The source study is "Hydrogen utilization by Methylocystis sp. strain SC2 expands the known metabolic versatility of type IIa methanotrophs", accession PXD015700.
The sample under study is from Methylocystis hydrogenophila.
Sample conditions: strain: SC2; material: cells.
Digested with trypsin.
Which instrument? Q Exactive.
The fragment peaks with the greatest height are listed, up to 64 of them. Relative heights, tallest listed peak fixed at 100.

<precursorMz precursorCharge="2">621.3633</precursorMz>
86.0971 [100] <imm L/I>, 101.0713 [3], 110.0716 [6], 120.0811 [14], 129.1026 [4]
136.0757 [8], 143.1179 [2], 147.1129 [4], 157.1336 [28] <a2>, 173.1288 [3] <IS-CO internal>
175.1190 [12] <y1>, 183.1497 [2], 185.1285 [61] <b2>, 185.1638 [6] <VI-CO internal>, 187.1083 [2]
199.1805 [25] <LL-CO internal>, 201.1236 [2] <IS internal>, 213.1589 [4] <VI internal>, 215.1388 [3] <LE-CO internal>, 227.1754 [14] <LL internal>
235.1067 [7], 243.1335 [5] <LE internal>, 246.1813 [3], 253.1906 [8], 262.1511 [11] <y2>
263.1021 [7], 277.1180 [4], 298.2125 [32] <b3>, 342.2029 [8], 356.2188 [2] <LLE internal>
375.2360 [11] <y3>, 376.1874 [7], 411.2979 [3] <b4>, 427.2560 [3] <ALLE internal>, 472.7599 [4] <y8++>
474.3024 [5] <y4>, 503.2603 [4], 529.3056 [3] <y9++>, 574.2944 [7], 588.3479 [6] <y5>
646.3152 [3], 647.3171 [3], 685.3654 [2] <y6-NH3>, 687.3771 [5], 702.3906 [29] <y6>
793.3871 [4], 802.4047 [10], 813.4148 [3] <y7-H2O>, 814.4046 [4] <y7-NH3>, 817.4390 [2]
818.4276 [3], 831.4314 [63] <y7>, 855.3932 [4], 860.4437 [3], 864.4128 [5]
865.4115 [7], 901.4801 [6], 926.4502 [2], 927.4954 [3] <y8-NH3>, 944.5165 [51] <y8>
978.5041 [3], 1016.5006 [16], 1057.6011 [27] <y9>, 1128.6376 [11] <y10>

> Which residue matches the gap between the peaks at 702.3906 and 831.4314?
The gap amounts to 129.0408; the matching residue is glutamate (E) at residue mass 129.0426.

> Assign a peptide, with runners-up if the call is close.
IALLENNVISR (prob. 99%)

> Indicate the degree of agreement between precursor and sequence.
Expected m/z 621.3642; deviation -1.5 ppm.

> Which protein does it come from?
Apolipoprotein acyltransferase (F7D13_14795, A0ABX6EM46, Methylocystis rosea), residues 1404 to 1414 (shared; other genes: 1).

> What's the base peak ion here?
m/z 86.0971 is labelled imm L/I, which refers to the immonium ion of leucine or isoleucine.

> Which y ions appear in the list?
y1, y2, y3, y4, y5, y6, y7, y8, y9 and y10.